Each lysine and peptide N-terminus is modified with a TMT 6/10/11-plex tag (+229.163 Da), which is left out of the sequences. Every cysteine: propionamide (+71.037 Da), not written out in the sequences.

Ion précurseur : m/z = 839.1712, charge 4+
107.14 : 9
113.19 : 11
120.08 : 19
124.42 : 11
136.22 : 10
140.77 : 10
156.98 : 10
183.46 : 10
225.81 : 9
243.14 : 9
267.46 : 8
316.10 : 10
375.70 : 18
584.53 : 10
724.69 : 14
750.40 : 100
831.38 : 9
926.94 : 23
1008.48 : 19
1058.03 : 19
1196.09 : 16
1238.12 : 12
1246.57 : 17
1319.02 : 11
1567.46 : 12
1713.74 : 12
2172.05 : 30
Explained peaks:
120.08	Imm-F
375.70	y(6)^2
750.40	y(6)
926.94	b(12)^2
1008.48	b(13)^2
1058.03	b(14)^2
2172.05	b(15)
Call: LDPYDSSEDDKEYVGFATLPNQVHR
P(correct): 60%
Next best: none

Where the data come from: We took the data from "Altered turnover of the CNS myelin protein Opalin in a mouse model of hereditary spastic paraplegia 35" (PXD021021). The sample material stems from Mus musculus. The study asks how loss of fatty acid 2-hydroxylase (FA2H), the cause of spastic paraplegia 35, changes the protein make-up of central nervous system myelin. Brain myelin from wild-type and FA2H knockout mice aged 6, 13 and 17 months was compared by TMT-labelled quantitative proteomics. Sample conditions: material: brain myelin; mixed conditions: wild type and FA2H knockout at 6, 13 and 17 months. Digestion enzyme: trypsin. Acquisition instrument: LTQ Orbitrap Velos. Note that fragments of known charge are reported as if singly charged.